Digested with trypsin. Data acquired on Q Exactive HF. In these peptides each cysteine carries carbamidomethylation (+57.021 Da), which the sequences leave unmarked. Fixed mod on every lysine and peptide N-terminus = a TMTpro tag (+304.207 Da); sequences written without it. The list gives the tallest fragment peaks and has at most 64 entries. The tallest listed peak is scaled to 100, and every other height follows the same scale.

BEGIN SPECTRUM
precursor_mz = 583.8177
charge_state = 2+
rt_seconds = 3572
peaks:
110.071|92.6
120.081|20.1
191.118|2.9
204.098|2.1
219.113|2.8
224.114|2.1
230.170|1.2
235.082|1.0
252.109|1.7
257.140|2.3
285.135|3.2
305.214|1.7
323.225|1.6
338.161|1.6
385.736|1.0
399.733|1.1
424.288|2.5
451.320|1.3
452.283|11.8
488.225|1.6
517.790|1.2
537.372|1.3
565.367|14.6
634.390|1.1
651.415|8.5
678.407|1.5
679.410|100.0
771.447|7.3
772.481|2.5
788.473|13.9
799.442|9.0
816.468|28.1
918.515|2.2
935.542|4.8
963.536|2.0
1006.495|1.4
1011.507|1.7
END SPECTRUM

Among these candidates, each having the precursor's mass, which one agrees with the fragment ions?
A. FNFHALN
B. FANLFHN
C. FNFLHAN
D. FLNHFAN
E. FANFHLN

Chosen: D (FLNHFAN).

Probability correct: 0.95
Ion assignments: 110.071 [imm. H]; 120.081 [imm. F]; 191.118 [int FA-CO]; 204.098 [y2]; 219.113 [int FA]; 224.114 [int NH-CO]; 252.109 [int NH]; 257.140 [int HF-CO]; 285.135 [int HF]; 305.214 [intact tag]; 399.733 [b4-H2O++]; 424.288 [a1]; 452.283 [b1]; 488.225 [y4]; 517.790 [b6++]; 537.372 [a2]; 565.367 [b2]; 651.415 [a3]; 679.410 [b3]; 788.473 [a4]; 799.442 [b4-NH3]; 816.468 [b4]; 935.542 [a5]; 963.536 [b5]